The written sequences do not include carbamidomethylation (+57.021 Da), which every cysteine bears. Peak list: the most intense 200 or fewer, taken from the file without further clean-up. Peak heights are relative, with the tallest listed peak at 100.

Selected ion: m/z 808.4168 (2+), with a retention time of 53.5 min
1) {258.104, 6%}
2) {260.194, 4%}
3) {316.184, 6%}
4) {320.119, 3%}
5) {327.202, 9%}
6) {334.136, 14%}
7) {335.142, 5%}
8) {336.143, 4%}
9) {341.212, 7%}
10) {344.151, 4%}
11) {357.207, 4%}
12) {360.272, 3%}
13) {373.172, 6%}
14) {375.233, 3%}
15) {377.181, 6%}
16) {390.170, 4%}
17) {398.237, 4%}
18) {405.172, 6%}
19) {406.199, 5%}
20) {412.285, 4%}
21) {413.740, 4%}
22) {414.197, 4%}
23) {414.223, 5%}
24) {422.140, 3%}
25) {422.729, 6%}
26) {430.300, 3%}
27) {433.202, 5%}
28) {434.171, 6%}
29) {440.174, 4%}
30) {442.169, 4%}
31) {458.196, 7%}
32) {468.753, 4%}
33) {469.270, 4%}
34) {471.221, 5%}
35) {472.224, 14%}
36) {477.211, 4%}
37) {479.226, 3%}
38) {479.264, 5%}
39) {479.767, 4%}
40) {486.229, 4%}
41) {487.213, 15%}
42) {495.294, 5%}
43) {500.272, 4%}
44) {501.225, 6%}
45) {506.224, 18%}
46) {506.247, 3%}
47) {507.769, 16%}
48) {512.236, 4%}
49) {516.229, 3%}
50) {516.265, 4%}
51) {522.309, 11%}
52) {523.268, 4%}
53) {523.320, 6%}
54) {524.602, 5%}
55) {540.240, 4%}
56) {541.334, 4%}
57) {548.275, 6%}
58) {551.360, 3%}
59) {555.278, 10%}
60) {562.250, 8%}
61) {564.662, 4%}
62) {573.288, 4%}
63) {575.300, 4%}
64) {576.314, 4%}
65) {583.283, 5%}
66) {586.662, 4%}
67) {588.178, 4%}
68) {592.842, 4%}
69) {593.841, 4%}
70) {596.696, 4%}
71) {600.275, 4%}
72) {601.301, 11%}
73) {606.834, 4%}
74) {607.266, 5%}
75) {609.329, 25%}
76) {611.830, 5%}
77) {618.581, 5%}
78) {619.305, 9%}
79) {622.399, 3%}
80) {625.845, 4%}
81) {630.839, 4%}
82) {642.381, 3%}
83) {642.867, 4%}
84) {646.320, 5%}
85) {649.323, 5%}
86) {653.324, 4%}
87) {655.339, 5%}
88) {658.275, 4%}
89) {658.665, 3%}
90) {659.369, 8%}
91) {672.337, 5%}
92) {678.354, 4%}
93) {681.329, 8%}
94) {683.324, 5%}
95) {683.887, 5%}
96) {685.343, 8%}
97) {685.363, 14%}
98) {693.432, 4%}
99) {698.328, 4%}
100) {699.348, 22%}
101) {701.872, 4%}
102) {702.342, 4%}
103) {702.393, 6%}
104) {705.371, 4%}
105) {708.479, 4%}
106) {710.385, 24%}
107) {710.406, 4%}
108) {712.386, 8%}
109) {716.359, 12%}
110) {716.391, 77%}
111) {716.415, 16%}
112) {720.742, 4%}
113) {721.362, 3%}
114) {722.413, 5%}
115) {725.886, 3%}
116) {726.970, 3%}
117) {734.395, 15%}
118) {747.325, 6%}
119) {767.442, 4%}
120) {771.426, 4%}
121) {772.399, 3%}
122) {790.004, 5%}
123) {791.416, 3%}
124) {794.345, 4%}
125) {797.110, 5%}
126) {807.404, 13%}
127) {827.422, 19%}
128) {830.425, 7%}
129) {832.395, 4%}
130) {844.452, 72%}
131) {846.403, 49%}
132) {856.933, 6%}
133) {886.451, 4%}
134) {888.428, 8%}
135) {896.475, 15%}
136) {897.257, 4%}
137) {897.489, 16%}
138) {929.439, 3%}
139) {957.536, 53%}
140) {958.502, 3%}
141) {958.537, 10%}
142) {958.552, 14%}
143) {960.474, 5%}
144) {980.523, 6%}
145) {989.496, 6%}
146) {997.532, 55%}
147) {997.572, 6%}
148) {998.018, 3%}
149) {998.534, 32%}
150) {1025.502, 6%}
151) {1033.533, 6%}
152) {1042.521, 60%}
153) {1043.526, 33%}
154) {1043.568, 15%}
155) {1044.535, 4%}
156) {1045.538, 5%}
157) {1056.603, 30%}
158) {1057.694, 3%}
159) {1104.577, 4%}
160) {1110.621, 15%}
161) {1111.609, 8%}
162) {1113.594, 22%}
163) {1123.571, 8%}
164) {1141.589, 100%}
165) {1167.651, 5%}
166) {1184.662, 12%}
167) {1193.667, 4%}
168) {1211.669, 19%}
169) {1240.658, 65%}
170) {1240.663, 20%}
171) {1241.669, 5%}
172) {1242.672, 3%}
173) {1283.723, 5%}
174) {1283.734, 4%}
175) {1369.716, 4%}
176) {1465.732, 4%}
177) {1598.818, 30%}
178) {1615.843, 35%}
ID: FDAATLTSVTSFISR
Estimated confidence: 99%
PTMs: none; Formula: C72H114N18O24; Calculated monoisotopic mass: 1614.8253 Da; Precursor mass error: -3.9 ppm; Share of listed intensity explained: 17%; Bonds covered: 9 of 14; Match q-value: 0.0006; Protein: TonB-dependent receptor (CCNA_03574, A0A0H3CDQ6); Position in protein: 328-342; Protein's organism: Caulobacter vibrioides; Order not shown by the fragments: F1-A3, S8-V9, I13-R15
Explained peaks:
b3: 334.136
b3 M+1: 335.142
y3: 375.233
a4: 377.181
b4: 405.172
b5: 506.224
y4: 522.309
b6-H2O: 601.301
y5: 609.329
b6: 619.305
b7-H2O: 702.342
y6: 710.385
y14-H2O²⁺: 725.886
b9-H2O: 888.428
y8: 896.475
y9-NH3: 980.523
b10-H2O: 989.496
y9: 997.532
y9 M+1: 998.534
y10: 1110.621
y11-H2O: 1193.667
y11: 1211.669

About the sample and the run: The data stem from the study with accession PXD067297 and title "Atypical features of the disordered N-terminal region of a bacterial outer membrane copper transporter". Biological source: Caulobacter vibrioides NA1000. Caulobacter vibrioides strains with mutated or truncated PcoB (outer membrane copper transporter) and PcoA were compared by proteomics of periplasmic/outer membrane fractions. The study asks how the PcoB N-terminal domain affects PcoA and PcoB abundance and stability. The sample: strain: NA1000; medium: PYE. Peptides were produced with trypsin as the protease. The mass spectrometer used for acquisition was timsTOF Pro.